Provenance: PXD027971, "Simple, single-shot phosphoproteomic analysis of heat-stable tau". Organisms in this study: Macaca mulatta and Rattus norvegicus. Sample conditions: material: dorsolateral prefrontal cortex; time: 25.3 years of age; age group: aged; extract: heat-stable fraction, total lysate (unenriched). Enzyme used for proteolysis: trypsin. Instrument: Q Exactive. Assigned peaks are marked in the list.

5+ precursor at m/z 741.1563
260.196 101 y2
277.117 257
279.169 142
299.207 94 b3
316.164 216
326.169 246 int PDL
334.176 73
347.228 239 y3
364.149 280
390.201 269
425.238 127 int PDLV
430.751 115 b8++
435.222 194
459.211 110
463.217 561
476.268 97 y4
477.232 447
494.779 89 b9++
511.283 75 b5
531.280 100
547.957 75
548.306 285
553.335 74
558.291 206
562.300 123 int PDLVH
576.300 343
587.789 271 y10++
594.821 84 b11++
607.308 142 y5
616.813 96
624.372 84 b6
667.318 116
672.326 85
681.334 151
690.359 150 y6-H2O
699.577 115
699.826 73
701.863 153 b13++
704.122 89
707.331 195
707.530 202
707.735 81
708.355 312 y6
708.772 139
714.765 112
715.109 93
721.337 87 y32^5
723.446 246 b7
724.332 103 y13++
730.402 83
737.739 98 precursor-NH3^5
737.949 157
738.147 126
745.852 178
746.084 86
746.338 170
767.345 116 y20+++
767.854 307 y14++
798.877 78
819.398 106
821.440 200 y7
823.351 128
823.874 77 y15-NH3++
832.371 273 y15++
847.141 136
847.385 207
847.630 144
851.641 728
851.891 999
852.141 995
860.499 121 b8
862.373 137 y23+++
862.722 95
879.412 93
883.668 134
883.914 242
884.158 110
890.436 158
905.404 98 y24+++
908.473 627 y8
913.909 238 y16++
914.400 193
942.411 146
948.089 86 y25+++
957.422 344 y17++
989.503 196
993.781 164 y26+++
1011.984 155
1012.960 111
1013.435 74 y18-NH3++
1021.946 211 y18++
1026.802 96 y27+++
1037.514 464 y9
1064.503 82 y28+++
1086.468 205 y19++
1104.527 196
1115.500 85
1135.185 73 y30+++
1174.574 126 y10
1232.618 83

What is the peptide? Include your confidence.
VAKPDLVHQEAVDKEESYESSGEHESLTMESLK
Match confidence: confident, 99%